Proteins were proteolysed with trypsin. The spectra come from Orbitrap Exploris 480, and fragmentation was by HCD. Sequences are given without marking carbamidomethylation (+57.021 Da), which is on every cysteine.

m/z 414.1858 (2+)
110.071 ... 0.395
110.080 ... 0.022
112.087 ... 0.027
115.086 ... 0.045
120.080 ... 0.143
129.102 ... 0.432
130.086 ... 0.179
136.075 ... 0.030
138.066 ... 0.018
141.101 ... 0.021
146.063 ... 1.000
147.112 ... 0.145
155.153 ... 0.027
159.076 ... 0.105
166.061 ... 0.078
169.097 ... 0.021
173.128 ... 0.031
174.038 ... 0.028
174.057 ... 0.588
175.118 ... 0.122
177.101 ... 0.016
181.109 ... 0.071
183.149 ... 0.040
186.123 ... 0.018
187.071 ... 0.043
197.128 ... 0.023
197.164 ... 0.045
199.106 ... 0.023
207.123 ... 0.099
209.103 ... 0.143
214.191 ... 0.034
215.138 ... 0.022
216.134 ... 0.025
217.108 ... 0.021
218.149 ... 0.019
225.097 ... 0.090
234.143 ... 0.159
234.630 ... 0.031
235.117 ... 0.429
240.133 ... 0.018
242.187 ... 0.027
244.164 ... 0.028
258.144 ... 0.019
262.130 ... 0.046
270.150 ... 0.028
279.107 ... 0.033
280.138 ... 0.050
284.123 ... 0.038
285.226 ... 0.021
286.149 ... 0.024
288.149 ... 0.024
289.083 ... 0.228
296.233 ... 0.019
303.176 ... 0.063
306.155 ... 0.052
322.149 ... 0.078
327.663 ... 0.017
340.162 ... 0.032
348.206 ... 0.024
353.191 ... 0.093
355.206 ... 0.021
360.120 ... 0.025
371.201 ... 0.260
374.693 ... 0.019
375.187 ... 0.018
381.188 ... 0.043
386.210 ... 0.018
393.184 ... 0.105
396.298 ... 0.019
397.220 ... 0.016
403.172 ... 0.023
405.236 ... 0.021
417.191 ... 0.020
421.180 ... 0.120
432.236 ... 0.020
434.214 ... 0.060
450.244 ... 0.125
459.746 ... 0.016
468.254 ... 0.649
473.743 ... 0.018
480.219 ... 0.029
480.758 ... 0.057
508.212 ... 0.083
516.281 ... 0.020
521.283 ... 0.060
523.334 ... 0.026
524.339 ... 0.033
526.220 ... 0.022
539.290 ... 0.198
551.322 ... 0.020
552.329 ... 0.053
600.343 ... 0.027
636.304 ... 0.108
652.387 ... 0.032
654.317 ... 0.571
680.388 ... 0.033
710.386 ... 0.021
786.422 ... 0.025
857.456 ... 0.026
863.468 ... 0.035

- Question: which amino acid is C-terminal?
  Residue: lysine (K).

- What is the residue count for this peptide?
  It has 7 residues.

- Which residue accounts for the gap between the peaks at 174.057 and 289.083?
  Peak-to-peak difference 115.026; matches aspartate (D), residue mass 115.027.

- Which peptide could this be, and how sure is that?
  [+42.0106]-MDAPHSK
ID confidence: near certain

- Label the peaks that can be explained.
    110.071 immonium H
  129.102 y1-H2O
  130.086 y1-NH3
  141.101 int(AP-CO)
  146.063 a1
  147.112 y1
  159.076 int(DA-CO)
  169.097 int(AP)
  174.057 b1
  187.071 int(DA)
  207.123 int(PH-CO)
  216.134 y2-H2O
  225.097 int(HS)
  234.143 y2
  234.630 y4^2
  235.117 int(PH)
  270.150 y5^2
  284.123 int(DAP)
  289.083 b2
  306.155 int(APH)
  322.149 int(PHS)
  327.663 y6^2
  353.191 y3-H2O
  360.120 b3
  371.201 y3
  393.184 int(APHS)
  421.180 int(DAPH)
  450.244 y4-H2O
  468.254 y4
  521.283 y5-H2O
  539.290 y5
  636.304 y6-H2O
  654.317 y6

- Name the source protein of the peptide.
  F-box only protein 6 (FBXO6, Q9NRD1), residues 1 to 7.

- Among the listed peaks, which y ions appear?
  y1, y2, y3, y4, y5 and y6.

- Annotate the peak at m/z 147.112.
  m/z 147.112 corresponds to y1, i.e. the last residue (K), charge 1+.

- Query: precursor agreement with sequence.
  The m/z should be 414.1894 in theory, so the error is -8.8 ppm.